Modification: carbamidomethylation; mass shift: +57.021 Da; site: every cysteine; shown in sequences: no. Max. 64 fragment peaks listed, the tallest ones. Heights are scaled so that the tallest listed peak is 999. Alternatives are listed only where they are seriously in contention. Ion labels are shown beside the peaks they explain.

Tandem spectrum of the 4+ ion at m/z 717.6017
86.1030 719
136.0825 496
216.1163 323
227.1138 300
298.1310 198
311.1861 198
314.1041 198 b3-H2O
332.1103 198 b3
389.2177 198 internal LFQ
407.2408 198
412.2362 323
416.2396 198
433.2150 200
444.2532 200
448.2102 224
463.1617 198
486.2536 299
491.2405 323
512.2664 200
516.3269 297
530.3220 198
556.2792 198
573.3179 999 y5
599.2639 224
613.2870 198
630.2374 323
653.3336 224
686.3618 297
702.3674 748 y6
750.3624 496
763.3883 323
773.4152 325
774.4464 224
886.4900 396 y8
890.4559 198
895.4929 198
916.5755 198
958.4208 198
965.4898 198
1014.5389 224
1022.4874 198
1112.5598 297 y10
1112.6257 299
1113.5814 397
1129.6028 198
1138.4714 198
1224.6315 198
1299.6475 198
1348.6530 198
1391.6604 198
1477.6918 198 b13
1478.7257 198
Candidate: DSEMGQQSLLFQIDYPEIAEGIMPR
Probability correct: 0.90
Close rivals: n/a
Modified residues: none
Elemental formula: C125H195N31O42S2
Calculated mass: 2866.3517 Da
Precursor mass error: +9.0 ppm
Share of listed intensity explained: 22%
Protein match: Splicing factor 3A subunit 2 (SF3A2, Q15428)
Residues: 124-148
Protein's organism: Homo sapiens
Order not shown by the fragments: D1-E3, M4-I13, D14-Y15, P16-E17, I18-A19, G21-R25

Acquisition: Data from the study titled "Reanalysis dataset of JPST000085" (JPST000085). Source organism: Homo sapiens. Recorded for this sample: strain: 585A1 induced pluripotent stem cell line; material: cells. Cleaved with trypsin. The instrument in this experiment was TripleTOF 5600.